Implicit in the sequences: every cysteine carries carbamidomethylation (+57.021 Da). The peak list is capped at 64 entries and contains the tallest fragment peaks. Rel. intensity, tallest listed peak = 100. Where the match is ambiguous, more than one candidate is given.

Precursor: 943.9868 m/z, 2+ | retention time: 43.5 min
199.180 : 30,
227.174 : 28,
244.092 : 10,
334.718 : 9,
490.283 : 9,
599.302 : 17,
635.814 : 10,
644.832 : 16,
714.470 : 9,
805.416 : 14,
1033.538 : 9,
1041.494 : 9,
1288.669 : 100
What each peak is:
mz,ion
199.180,a2
227.174,b2
244.092,internal EN
490.283,y4
599.302,b5
644.832,y12^2
805.416,y7
1033.538,y9
1288.669,y12
Best candidate: LLENEPGTEVTVDLETK
Confidence in the match: 90%
PTMs: none
Elemental formula: C81H135N19O32
Monoisotopic mass: 1885.9521 Da
Precursor mass error: +3.7 ppm
Share of listed intensity explained: 86%
Bonds covered: 5 of 16
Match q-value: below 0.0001
Protein: 3-isopropylmalate dehydratase small subunit (leuD, A0A9R0U732)
Location: 126-142
Protein's organism: Amycolatopsis mediterranei
Measured neutral mass: 1885.959 Da
Residues whose order the peaks leave open: E3-E5, P6-T8, E9-V10, T11-D13, L14-K17

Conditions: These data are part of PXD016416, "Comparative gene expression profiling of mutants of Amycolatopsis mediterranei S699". The biological source of the sample is Amycolatopsis mediterranei S699. Experimental condition: material: cells. Digestion of the proteins employed trypsin. Mass spectrometer: Q Exactive.